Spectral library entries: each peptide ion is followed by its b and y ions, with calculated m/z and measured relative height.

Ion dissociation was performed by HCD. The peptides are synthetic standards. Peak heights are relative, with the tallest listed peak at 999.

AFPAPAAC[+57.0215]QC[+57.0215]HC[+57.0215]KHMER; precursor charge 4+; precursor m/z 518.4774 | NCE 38
175.119	931	y1
219.113	118	b2
286.634	73	y4++
435.202	367	y3
499.226	76	y7++
506.206	96	y11+++
529.885	135	y12+++
562.236	279	y13+++
572.261	534	y4
579.242	148	y8++
700.356	298	y5
723.286	326	y10++
758.805	907	y11++
794.323	999	y12++
842.850	368	y13++
860.387	416	y6
997.445	269	y7
1157.476	108	y8

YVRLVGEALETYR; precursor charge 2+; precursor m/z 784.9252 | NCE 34
175.119	987	y1
263.139	405	b2
338.182	167	y2
409.232	26	b7++
419.240	543	b3
439.230	672	y3
444.751	112	b8++
501.293	66	b9++
532.324	114	b4
565.814	36	b10++
568.273	90	y4
616.338	31	b11++
631.393	149	b5
653.859	277	y11++
681.357	106	y5
688.414	60	b6
703.394	139	y12++
752.394	554	y6
817.457	428	b7
881.436	99	y7
888.494	447	b8
938.458	999	y8
1001.578	287	b9
1037.526	709	y9
1130.620	659	b10
1150.610	769	y10
1231.668	230	b11
1394.731	144	b12

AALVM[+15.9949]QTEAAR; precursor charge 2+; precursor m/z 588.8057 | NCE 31
143.081	101	b2
175.119	76	y1
246.156	57	y2
256.166	649	b3
317.193	123	y3
355.234	95	b4
411.692	250	y7++
446.236	112	y4
461.227	234	y8++
502.269	37	b5
517.769	155	y9++
547.283	296	y5
553.287	28	y10++
675.342	494	y6
822.377	999	y7
921.446	407	y8
931.455	10	b9
1034.530	80	y9

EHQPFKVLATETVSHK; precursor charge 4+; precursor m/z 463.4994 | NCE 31
147.113	416	y1
235.640	73	y4++
267.109	467	b2
284.172	267	y2
286.164	132	y5++
371.204	999	y3
395.167	613	b3
433.730	61	b7++
436.727	43	y8++
470.272	717	y4
490.272	249	b8++
525.790	71	b9++
571.320	998	y5
576.314	67	b10++
639.289	191	b5
700.362	160	y6
767.383	76	b6
801.410	146	y7
872.447	123	y8

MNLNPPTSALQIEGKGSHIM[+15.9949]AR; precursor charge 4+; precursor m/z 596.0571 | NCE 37
175.119	441	y1
246.091	999	b2
359.175	268	b3
393.191	92	y3
394.198	148	y7++
458.245	133	y8++
473.218	57	b4
486.756	223	y9++
506.276	163	y4
551.277	269	y10++
572.302	68	y16+++
604.653	345	y17+++
607.819	234	y11++
637.004	340	y18+++
643.334	127	y5
671.848	102	y12++
728.390	119	y13++
730.366	91	y6
787.388	303	y7
807.425	196	y15++
857.949	132	y16++
906.475	260	y17++
955.002	82	y18++
972.504	130	y9
1342.690	62	y12

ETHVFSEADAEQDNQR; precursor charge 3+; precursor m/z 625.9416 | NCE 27
175.119	275	y1
330.657	183	y5++
417.220	273	y3
430.696	201	y7++
451.206	169	b8++
467.225	283	b4
508.720	428	b9++
532.247	999	y4
608.759	206	b11++
614.293	241	b5
660.306	818	y5
789.349	652	y6
830.368	307	b7
860.386	278	y7
901.405	197	b8
975.413	201	y8
1016.432	380	b9
1087.469	364	b10

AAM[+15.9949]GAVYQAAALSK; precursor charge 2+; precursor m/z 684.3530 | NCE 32
143.081	188	b2
147.113	260	y1
234.145	484	y2
290.117	216	b3
347.138	274	b4
347.229	205	y3
418.175	438	b5
418.266	315	y4
489.303	214	y5
517.244	133	b6
560.340	309	y6
613.316	57	y12++
688.399	309	y7
851.462	999	y8
950.531	573	y9
1021.568	153	y10
1078.589	562	y11